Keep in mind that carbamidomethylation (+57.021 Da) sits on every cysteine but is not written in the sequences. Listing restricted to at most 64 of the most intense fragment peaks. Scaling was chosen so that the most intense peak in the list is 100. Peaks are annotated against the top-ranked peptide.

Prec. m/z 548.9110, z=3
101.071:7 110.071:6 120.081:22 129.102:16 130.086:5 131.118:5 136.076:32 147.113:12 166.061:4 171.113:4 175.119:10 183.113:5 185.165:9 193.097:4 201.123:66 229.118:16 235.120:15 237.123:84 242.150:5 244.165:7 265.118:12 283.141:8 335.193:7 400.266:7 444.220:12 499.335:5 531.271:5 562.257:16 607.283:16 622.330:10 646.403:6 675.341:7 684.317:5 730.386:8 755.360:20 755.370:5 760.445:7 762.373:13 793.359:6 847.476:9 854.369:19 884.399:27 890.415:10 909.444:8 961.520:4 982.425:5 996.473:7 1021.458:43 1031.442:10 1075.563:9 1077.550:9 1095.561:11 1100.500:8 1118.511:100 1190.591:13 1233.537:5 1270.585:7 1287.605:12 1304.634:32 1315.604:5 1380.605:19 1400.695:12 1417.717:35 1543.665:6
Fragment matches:
147.11  y1 +K
335.19  y3 +ST
684.32  y6 +YAD
755.36  y7 +A
884.40  y8 +E
1021.46  y9 +H
1118.51  y10 +P
1233.54  y11 +D
1380.61  y12 +F
1543.67  y13 +Y
265.12  b2 +TY
129.10  y1-H2O
130.09  y1-NH3
1100.50  y10-H2O
237.12  a2
235.12  internal-PH
110.07  immonium H
120.08  immonium F
136.08  immonium Y
Proposed sequence: TYFDPHEAYADSTK (99%)
Chemical formula: C74H101N17O26; Precursor error: +0.5 ppm; Explained intensity: 47%; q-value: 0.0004; Neutral mass: 1643.711 Da; Stretches of unproven order: Y9-D11, S12-T13

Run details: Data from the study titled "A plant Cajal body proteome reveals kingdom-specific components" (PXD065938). Source species: Nicotiana benthamiana. Conditions of this sample: material: leaf nuclear fractions and isolated Cajal bodies; extract: fluorescence-activated sorted nuclei and particles, crosslink reversed; method: label-free, Orbitrap Exploris 480, top20 HCD; pooled peak list. The proteins had been digested by trypsin. Processing: isotope clusters collapsed and converted to charge 1; other peaks left as measured.